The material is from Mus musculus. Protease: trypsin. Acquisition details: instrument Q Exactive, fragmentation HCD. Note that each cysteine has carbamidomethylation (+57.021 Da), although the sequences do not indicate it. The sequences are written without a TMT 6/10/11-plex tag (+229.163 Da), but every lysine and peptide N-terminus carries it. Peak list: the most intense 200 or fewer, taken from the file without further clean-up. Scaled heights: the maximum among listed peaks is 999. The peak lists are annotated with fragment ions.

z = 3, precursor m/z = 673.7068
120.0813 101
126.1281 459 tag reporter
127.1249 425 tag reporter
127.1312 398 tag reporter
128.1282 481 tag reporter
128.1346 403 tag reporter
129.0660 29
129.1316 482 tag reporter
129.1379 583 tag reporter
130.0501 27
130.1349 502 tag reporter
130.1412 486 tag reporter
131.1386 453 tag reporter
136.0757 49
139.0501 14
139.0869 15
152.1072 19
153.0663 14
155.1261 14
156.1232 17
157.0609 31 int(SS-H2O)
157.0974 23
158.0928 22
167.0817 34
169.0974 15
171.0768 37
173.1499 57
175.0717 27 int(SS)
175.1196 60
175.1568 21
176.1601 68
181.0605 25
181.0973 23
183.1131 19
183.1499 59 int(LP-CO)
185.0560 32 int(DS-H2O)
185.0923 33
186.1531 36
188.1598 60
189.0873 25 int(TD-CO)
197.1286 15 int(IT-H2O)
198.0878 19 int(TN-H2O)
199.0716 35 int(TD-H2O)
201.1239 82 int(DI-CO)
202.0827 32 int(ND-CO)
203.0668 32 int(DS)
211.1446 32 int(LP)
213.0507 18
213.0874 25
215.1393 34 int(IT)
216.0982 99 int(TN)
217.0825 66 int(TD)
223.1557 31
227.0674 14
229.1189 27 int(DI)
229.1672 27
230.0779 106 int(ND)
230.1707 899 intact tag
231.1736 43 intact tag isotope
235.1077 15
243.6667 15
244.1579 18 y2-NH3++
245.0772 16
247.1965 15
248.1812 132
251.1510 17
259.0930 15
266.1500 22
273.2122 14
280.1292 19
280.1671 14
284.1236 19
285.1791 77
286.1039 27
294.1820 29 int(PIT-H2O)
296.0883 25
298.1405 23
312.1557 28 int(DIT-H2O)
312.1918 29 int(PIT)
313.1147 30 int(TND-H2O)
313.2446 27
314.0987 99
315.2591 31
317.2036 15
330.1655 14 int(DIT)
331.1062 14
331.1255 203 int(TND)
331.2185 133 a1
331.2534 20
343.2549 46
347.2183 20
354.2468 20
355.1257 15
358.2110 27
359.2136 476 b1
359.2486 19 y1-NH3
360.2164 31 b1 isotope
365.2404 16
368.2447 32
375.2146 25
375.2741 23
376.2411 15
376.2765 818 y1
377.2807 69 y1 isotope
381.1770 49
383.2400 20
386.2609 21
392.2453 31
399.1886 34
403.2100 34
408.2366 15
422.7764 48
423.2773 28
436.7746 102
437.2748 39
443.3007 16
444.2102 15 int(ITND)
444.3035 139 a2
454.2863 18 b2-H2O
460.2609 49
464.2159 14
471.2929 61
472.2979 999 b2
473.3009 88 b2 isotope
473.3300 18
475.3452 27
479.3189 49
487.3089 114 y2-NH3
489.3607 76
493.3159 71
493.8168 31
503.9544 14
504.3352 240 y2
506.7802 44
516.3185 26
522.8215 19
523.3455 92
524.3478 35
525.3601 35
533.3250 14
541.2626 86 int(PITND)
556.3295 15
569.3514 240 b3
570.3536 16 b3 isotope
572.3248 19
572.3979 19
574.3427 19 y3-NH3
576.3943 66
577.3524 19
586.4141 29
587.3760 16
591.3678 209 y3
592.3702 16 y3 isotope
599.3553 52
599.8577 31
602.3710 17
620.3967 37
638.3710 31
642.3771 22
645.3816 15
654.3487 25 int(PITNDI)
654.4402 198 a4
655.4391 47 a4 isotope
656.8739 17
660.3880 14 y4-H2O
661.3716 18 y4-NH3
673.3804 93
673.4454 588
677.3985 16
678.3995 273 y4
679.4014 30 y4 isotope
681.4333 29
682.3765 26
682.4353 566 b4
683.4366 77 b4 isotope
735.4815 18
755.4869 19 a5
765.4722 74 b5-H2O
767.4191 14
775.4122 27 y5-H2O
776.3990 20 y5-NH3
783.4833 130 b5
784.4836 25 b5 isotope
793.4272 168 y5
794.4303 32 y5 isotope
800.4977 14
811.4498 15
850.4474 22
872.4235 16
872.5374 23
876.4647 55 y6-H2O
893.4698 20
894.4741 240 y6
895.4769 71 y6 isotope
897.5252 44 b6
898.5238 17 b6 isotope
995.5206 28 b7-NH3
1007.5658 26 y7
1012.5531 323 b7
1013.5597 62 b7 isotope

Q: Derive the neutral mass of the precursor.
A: With 1.00728 as the proton mass, (m/z − 1.00728) × 3 = 2018.099 Da.

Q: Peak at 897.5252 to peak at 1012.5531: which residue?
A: The peaks are 115.0279 apart, matching aspartate (D) with residue mass 115.0269.

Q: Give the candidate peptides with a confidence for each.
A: ELPITNDITDSSQK (prob. 99%)

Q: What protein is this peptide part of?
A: Ankyrin-2 (Ank2, Q8C8R3), residues 2241 to 2254.

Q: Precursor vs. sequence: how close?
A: Expected m/z 673.7052; deviation +2.4 ppm.